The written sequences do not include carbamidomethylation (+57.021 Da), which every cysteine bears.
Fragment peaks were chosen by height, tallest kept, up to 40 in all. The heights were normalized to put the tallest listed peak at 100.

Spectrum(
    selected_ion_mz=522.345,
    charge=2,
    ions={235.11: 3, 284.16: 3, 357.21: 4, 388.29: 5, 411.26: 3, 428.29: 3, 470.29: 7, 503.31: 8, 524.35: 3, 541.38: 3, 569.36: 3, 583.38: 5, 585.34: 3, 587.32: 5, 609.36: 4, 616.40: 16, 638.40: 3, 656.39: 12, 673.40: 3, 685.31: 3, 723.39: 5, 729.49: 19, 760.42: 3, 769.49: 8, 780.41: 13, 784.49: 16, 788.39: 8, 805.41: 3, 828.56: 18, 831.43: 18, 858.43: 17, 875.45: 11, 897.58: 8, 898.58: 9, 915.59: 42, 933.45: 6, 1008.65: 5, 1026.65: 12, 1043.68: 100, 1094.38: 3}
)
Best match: KSVLLDKIK (confident, 99%)
PTMs: none; Elemental formula: C48H90N12O13; Explained intensity: 61%; Bond coverage: 8 of 8; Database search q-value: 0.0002; Protein: Collagen alpha-3(VI) chain (COL6A3, P12111); Location: 2466-2474; Protein's organism: Homo sapiens
Labelled peaks: 1043.68 precursor+ | 915.59 y8+ | 729.49 y6+ | 828.56 y7+ | 616.40 y5+ | 784.49 b7+ | 656.39 b6+ | 503.31 y4+ | 897.58 b8+ | 388.29 y3+ | 357.21 internal-LDK | 428.29 b4+ | 638.40 b6-H2O+ | 524.35 b5-NH3+ | 411.26 b4-NH3+

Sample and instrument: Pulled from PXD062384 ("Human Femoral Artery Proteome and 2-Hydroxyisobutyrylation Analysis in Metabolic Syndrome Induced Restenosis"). Taxon: Homo sapiens. Proteolytic enzyme: trypsin. The data come from timsTOF Pro. Peaks come from MaxQuant's processed lists, in which most multiply charged fragments are given as 1+.